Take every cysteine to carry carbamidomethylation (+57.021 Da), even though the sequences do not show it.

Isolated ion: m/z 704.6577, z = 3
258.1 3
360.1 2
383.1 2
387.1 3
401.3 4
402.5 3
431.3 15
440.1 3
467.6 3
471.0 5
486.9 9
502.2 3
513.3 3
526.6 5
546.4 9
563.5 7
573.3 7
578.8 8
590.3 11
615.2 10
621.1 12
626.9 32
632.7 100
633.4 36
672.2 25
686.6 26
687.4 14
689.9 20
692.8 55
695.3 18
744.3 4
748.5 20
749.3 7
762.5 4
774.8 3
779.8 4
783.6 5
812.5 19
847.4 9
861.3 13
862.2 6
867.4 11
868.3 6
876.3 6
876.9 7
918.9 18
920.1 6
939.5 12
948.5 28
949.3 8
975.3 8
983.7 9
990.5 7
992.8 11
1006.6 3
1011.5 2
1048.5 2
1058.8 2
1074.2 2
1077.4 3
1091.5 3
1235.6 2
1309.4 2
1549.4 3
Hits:
#1 TDGSQKTESSTEGKEQE(+14.02)EK (0.60)
#2 TDGSQKTESSTEGKE(+14.02)QEEK (0.20)
Observed mass: 2110.951 Da
Labelled peaks for the leading candidate: 258.1: y2-H2O | 401.3: y3-H2O | 431.3: y7++ | 467.6: b9++ | 502.2: b10-H2O++ | 546.4: y9++ | 590.3: y10++ | 632.7: y17+++ | 633.4: y11++ | 748.5: y13++ | 783.6: b15++ | 812.5: y14++ | 847.4: b8 or b16++ | 861.3: y7 | 862.2: y7 M+1 | 867.4: y15-H2O++ | 876.3: y15++ | 918.9: b17++ | 939.5: y17-H2O++ | 948.5: y17++ | 983.7: b18++ | 990.5: y8 | 1091.5: y9

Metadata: The sample derives from Homo sapiens. Digestion of the proteins employed trypsin. Fragment tolerance: 0.5 m/z.